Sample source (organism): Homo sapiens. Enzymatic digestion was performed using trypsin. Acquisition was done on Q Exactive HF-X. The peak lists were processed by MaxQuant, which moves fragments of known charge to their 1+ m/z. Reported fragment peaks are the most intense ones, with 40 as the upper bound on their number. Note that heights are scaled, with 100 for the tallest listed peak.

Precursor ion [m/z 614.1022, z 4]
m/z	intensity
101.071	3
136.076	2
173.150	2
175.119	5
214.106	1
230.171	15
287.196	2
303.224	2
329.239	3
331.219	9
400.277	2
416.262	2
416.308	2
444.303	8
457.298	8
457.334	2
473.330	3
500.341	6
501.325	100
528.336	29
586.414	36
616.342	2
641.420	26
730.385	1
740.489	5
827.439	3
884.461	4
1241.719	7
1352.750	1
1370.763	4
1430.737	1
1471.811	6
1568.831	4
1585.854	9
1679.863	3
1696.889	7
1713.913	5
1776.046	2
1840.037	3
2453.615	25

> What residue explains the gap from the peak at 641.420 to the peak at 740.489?
The gap equals 99.069 and corresponds to valine (V), which has a residue mass of 99.068.

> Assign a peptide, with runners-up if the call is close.
[TMT6plex]-VAGALVQNTEK[TMT6plex]GPNAEQLR
ID confidence: confident

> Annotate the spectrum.
101.071 is imm(Q), 175.119 is y1, 230.171 is intact tag, 329.239 is b1, 400.277 is b2, 416.262 is y3, 457.298 is b3, 500.341 is a4, 528.336 is b4, 616.342 is y5, 641.420 is b5, 730.385 is y6, 740.489 is b6, 827.439 is y7, 884.461 is y8, 1241.719 is y9, 1352.750 is y10-H2O, 1370.763 is y10, 1471.811 is y11, 1568.831 is y12-NH3, 1585.854 is y12, 1696.889 is y13-NH3, 1713.913 is y13

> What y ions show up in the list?
y1, y3, y5, y6, y7, y8, y9, y10, y11, y12 and y13.

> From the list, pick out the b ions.
b1, b2, b3, b4, b5 and b6.